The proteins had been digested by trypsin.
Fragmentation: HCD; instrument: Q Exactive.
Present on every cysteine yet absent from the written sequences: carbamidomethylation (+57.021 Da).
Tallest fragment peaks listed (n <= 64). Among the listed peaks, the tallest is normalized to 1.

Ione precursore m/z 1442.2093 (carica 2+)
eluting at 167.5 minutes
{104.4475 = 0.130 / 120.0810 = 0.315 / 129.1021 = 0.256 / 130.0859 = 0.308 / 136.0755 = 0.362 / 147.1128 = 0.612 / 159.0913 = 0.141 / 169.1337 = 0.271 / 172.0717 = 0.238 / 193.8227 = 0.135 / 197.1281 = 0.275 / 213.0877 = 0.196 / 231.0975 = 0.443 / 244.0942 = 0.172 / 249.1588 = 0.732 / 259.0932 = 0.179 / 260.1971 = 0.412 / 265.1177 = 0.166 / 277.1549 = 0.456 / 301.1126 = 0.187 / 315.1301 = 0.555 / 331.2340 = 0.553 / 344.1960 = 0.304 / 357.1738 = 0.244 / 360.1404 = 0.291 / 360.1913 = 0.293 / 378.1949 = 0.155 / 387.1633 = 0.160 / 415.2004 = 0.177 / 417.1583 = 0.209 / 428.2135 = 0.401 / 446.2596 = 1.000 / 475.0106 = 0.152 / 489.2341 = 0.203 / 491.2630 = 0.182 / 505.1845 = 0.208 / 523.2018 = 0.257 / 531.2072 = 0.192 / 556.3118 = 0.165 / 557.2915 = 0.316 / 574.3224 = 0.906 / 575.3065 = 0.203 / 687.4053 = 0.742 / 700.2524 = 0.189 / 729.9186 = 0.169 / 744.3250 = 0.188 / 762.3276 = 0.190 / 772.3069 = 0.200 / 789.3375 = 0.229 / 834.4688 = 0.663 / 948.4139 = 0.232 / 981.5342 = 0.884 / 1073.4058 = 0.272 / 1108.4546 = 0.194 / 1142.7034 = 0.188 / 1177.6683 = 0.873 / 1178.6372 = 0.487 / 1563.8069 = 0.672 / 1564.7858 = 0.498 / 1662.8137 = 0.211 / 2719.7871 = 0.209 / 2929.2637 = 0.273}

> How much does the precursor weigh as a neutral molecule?
The expression (m/z − 1.00728) × 2 evaluates to 2882.404 Da.

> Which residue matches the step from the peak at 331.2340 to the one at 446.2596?
Difference 115.0256, in line with aspartate (D) (residue mass 115.0269).

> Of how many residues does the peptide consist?
25 residues in total.

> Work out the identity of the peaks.
- y4, 446.2596
- y5, 574.3224
- y8, 981.5342
- y10, 1177.6683
- y6, 687.4053
- a2, 249.1588
- y14, 1563.8069
- y7, 834.4688
- y1, 147.1128
- int(QDA), 315.1301
- y3, 331.2340
- b2, 277.1549
- int(TE), 231.0975
- y2, 260.1971
- int(IQDA), 428.2135
- imm. Y, 136.0755
- y5-NH3, 557.2915
- imm. F, 120.0810
- y1-NH3, 130.0859
- int(PVF), 344.1960
- b3-H2O, 360.1913
- int(TEE), 360.1404
- int(PV), 197.1281
- int(PV-CO), 169.1337
- int(YTEE), 523.2018
- y1-H2O, 129.1021
- int(IQD), 357.1738
- int(GN), 172.0717
- b7-H2O, 789.3375
- int(TEEG), 417.1583
- b4-H2O, 489.2341
- int(TE-H2O), 213.0877
- b9, 1108.4546
- int(EGN), 301.1126
- int(PVFF), 491.2630
- int(EE), 259.0932
- int(WDL), 415.2004
- int(QD), 244.0942
- int(YT), 265.1177
- y5-H2O, 556.3118
- int(GNNT), 387.1633
- b3, 378.1949
- imm. W, 159.0913

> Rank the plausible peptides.
IYTEEGNWDLVGNNTPVFFIQDAIK
Confidence in the match: 0.99

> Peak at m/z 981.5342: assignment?
The peak at m/z 981.5342 is y8: the last 8 residues (FFIQDAIK), charge 1+.

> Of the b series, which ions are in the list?
b2, b3 and b9.

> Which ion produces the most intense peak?
m/z 446.2596 is identified as y4, representing the last 4 residues (DAIK), charge 1+.